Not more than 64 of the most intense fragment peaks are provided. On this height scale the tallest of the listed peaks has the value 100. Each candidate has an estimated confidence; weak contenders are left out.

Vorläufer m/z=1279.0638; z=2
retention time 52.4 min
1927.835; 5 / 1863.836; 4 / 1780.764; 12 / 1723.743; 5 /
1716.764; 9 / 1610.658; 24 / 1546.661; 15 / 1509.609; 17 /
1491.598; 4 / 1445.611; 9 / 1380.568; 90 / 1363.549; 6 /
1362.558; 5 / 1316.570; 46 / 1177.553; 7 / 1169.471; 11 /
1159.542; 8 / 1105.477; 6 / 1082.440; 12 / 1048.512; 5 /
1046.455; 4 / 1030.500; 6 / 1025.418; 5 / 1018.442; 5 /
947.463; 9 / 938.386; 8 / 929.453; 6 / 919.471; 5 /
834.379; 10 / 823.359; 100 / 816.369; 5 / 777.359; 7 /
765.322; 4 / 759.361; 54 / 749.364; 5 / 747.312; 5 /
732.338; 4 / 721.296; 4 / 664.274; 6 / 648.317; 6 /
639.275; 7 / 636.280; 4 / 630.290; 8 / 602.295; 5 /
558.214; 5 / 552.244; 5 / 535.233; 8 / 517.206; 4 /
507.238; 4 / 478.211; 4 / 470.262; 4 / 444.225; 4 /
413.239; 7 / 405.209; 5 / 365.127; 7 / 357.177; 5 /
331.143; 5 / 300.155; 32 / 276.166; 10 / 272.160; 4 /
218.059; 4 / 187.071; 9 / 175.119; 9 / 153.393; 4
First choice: GELLGC(cam)FGLTEPNSGSDPSSM(ox)ETR
Match confidence: almost certain
Modifications: carbamidomethylation on C6 and oxidation on M21 | Chemical formula: C104H165N29O42S2 | Theoretical neutral mass: 2556.1108 Da | Precursor mass error: +0.9 ppm | Intensity explained: 91% | Bonds covered: 20 of 23 | Source protein: Glutaryl-CoA dehydrogenase, mitochondrial (GCDH, Q92947) | Protein positions: 171-194 | Species: Homo sapiens | Neutral mass: 2556.113 Da
Ions assigned: 175.119 -> y_1 | 187.071 -> b_2 | 218.059 -> internal GC(cam) | 272.160 -> a_3 | 276.166 -> y_2 | 300.155 -> b_3 | 331.143 -> internal LGC(cam) | 365.127 -> internal GC(cam)F | 405.209 -> y_3 | 413.239 -> b_4 | 444.225 -> internal LLGC(cam) | 470.262 -> b_5 | 478.211 -> internal LGC(cam)F | 552.244 -> y_4 | 558.214 -> internal PNSGSD | 602.295 -> a_6 | 630.290 -> b_6 | 639.275 -> y_5 | 749.364 -> a_7 | 759.361 -> y_7-CH4SO | 777.359 -> b_7 | 816.369 -> b_8-H2O | 823.359 -> y_7 | 834.379 -> b_8 | 919.471 -> a_9 | 929.453 -> b_9-H2O | 938.386 -> y_8 | 947.463 -> b_9 | 1018.442 -> y_10-CH4SO | 1025.418 -> y_9 | 1030.500 -> b_10-H2O | 1048.512 -> b_10 | 1082.440 -> y_10 | 1105.477 -> y_11-CH4SO | 1159.542 -> b_11-H2O | 1169.471 -> y_11 | 1177.553 -> b_11 | 1316.570 -> y_13-CH4SO | 1362.558 -> y_13-H2O | 1363.549 -> y_13-NH3 | 1380.568 -> y_13 | 1445.611 -> y_14-CH4SO | 1491.598 -> y_14-H2O | 1509.609 -> y_14 | 1546.661 -> y_15-CH4SO | 1610.658 -> y_15 | 1716.764 -> b_17-H2O | 1723.743 -> y_16 | 1780.764 -> y_17 | 1863.836 -> y_18-CH4SO | 1927.835 -> y_18

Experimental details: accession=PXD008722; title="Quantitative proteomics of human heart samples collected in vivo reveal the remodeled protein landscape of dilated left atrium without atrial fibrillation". Source species: Homo sapiens. Sample conditions: material: right atrium biopsy; clinical group: mitral valve regurgitation; fraction: 1. The peptides come from proteins digested with trypsin. Peptides were fragmented with HCD and the spectra were recorded on Q Exactive.